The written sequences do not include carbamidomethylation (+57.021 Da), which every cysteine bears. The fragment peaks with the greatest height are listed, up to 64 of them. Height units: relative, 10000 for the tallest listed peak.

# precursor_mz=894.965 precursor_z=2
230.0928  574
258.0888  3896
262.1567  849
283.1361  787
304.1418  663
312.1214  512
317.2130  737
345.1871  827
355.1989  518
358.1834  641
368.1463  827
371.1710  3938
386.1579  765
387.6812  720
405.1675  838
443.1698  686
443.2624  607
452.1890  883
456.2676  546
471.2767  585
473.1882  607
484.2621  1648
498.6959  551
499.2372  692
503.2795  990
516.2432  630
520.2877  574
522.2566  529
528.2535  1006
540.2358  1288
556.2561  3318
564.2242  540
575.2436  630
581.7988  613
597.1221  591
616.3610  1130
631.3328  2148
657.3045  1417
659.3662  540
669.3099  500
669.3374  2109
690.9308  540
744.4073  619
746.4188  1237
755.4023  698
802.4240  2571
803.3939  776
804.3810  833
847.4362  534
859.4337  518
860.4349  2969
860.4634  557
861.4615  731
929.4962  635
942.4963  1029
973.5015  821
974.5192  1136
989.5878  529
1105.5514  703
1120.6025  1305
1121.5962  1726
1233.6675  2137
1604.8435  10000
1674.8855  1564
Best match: NAPCIIFIDEIDAIGK - confident, 99%
Mods: only the fixed ones | Elemental formula: C80H129N19O25S | Monoisotopic mass: 1787.9128 Da | Bond coverage: 11 of 15 | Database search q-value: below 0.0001 | Protein's organism: Schizosaccharomyces pombe | Neutral mass: 1787.915 Da | Stretches of unproven order: D9-E10, D12-A13, I14-K16
Matched peaks:
283.1361 b3+
317.2130 y3+
371.1710 int. PCI
443.1698 b4+
473.1882 int. DEID
503.2795 y5+
556.2561 b5+
616.3610 y6+
669.3374 b6+
744.4073 int. PCIIFI
802.4240 y14++
860.4349 y8+
929.4962 b8+
973.5015 y9+
1120.6025 y10+
1121.5962 y10+ M+1
1233.6675 y11+
1674.8855 y15+

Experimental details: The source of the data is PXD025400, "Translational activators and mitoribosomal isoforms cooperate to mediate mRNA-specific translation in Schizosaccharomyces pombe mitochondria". Sample source (organism): Schizosaccharomyces pombe 927. Peptides were generated by digestion with trypsin. Spectra were acquired on timsTOF Pro.